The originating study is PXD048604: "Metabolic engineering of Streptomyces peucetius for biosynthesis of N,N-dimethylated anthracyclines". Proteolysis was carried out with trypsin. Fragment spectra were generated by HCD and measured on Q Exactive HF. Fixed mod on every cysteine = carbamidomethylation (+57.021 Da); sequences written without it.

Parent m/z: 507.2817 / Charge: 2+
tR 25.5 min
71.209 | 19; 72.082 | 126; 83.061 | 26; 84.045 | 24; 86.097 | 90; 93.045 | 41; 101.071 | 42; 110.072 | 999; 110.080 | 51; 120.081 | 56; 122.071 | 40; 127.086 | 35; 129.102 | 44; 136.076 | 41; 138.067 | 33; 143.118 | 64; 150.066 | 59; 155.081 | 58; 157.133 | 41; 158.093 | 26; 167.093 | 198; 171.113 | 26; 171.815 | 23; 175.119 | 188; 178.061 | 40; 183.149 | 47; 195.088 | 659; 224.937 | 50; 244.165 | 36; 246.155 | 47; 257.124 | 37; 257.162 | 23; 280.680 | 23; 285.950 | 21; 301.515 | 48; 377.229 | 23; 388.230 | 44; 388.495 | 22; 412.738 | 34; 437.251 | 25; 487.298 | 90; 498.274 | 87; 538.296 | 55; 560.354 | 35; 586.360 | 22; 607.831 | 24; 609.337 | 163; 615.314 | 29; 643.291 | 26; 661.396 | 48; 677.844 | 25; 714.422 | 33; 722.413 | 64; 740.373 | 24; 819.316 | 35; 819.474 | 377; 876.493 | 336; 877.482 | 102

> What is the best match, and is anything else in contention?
{"HGPIATYVR": "confident"}

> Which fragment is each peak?
mz,ion
72.082,V immonium
86.097,L/I immonium
110.072,H immonium
127.086,int. GP-CO
136.076,Y immonium
155.081,int. GP
158.093,y1-NH3
167.093,a2
175.119,y1
195.088,b2
257.162,y2-NH3
437.251,y3
498.274,parent-H2O^2
538.296,y4
609.337,y5
722.413,y6
740.373,b7
819.474,y7
876.493,y8

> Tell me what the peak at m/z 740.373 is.
The m/z 740.373 peak is b7, meaning the first 7 residues (HGPIATY), charge 1+.

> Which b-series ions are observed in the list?
b2 and b7.

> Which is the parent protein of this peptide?
UPF0182 protein OGH68_24340 (OGH68_24340, A0ABY6II32), residues 800 to 808.